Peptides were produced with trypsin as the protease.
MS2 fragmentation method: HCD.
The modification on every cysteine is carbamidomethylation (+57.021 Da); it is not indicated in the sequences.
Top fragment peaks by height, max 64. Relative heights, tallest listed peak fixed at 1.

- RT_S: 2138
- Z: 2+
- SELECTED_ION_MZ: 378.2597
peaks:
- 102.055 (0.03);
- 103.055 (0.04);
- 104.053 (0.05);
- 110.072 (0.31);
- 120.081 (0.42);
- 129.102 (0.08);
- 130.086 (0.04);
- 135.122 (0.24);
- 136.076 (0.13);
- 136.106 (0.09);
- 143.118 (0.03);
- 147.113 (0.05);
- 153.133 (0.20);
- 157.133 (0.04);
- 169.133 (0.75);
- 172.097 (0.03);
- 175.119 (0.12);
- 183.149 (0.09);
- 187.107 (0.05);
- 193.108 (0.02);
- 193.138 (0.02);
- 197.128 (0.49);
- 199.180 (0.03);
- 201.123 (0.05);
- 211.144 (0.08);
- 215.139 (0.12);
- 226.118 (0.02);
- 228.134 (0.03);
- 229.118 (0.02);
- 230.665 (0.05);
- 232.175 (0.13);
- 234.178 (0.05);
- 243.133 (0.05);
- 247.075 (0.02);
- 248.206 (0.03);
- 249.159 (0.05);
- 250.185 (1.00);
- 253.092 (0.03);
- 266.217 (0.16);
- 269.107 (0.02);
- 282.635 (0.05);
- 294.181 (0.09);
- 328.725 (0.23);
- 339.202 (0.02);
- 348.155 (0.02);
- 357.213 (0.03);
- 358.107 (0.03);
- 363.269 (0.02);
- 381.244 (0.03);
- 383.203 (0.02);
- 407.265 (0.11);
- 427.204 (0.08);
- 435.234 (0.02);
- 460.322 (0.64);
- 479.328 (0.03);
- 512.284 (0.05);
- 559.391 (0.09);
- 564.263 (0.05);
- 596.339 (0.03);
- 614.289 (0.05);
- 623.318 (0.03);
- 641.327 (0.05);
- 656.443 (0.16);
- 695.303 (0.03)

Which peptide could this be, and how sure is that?
VPVPIPK(+6.02), probability 0.99

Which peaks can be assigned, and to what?
153.133 [y1+ +K(+6.02)], 250.185 [y2+ +P], 363.269 [y3+ +I], 460.322 [y4+ +P], 230.665 [y4++], 559.391 [y5+ +V], 656.443 [y6+ +P], 328.725 [y6++], 197.128 [b2+ +VP], 135.122 [y1-H2O+], 136.106 [y1-NH3+], 232.175 [y2-H2O+], 169.133 [a2+], 183.149 [int(PI-CO)], 211.144 [int(PI)], 294.181 [int(PVP)], 407.265 [int(PVPI)]

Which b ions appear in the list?
b2.

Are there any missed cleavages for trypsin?
Zero.

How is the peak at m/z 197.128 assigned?
The ion b2+ gives the peak at m/z 197.128; it corresponds to the first 2 residues (VP), charge 1+.

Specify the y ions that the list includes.
y1, y2, y3, y4, y5 and y6.